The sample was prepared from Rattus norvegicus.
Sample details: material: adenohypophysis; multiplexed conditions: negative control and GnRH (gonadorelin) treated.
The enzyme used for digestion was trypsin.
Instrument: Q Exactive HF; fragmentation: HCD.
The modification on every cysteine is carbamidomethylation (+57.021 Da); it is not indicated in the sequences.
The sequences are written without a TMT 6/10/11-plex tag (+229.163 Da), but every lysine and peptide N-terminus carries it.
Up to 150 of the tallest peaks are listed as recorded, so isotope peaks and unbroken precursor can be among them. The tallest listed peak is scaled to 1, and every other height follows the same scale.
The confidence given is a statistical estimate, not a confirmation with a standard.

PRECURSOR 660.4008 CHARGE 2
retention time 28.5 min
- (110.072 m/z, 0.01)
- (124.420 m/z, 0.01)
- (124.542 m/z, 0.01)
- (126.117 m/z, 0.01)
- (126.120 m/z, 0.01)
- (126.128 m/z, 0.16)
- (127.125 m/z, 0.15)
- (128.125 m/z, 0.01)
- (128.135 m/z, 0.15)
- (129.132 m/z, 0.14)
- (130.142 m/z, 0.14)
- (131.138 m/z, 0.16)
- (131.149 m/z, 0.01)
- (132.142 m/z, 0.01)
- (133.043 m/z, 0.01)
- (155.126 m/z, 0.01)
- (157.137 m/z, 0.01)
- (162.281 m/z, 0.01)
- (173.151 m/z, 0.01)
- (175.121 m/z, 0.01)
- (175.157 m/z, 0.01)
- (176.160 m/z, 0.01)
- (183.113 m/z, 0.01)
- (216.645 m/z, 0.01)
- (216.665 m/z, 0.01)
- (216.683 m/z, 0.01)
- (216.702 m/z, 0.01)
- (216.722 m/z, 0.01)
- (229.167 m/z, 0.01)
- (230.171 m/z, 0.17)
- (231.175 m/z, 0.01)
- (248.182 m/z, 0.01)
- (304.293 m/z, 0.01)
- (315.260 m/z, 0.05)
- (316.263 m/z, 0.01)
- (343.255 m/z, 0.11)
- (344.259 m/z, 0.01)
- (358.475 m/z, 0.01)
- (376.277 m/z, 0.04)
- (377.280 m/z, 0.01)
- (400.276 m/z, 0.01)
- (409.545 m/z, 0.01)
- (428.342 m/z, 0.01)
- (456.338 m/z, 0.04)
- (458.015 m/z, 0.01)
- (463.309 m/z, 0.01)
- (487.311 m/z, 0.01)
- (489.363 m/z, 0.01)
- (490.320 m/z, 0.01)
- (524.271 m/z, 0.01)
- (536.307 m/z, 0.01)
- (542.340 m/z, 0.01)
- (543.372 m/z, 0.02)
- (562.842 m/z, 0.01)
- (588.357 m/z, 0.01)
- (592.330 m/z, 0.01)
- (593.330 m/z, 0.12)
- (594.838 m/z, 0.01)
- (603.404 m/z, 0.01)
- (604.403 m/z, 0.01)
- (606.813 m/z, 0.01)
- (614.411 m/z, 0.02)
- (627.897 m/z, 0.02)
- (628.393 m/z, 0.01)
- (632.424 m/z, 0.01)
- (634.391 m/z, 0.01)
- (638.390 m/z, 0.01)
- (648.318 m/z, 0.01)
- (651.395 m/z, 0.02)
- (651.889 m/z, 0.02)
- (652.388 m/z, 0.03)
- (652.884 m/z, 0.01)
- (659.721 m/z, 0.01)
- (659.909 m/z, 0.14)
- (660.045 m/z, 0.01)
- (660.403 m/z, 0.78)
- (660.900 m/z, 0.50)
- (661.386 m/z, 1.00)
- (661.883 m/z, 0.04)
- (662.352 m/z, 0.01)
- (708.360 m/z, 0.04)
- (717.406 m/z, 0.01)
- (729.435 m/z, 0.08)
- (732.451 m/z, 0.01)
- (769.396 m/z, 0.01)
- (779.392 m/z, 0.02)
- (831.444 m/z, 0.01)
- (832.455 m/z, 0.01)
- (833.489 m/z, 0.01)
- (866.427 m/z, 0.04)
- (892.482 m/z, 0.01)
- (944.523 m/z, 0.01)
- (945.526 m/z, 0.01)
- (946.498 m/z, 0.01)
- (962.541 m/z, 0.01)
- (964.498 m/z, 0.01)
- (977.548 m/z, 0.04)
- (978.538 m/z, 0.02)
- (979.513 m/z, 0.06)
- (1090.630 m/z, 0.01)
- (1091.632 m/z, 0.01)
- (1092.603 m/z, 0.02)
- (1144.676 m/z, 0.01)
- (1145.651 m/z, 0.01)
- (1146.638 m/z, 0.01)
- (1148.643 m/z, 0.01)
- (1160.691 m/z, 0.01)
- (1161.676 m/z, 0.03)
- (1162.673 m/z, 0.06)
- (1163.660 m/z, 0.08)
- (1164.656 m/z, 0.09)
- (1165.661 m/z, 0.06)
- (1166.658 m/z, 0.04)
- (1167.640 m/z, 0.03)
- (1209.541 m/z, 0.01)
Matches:
1. IGSTENLK | 0.99
Monoisotopic mass: 1318.7862 Da
Error: +0.6 ppm
Intensity explained: 53%
Backbone bonds with an ion: 7 of 7
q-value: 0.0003
Observed mass: 1318.787 Da
Interpreted peaks:
126.117	tag reporter
126.120	tag reporter
126.128	tag reporter
127.125	tag reporter
128.125	tag reporter
128.135	tag reporter
129.132	tag reporter
130.142	tag reporter
131.138	tag reporter
131.149	tag reporter
132.142	tag reporter iso1
230.171	cleaved tag
231.175	cleaved tag iso1
315.260	a1
316.263	a1 iso1
343.255	b1
344.259	b1 iso1
376.277	y1
377.280	y1 iso1
400.276	b2
487.311	b3
489.363	y2
588.357	b4
603.404	y3
604.403	y3 iso1
651.395	precursor-H2O 2+
660.403	precursor 2+
660.900	precursor 2+ iso1
717.406	b5
732.451	y4
831.444	b6
833.489	y5
944.523	b7
945.526	b7 iso1
977.548	y7